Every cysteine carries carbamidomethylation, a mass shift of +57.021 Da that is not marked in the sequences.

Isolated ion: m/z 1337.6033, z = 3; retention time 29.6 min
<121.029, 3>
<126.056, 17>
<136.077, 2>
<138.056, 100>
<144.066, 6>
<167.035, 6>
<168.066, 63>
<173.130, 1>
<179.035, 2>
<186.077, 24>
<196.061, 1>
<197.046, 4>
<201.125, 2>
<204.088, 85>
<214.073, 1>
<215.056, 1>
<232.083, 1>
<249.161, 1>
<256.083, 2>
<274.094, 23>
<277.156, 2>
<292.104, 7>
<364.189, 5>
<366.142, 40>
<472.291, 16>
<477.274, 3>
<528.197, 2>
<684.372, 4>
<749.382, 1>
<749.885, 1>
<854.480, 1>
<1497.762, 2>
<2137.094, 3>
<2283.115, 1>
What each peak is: -
Putative IDs: unknown
Precursor neutral mass: 4009.788 Da

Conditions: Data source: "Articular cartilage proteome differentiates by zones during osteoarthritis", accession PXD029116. The sample derives from Homo sapiens. Experimental condition: material: articular cartilage; extract: middle zone. Protein cleavage by trypsin. Recorded on Q Exactive.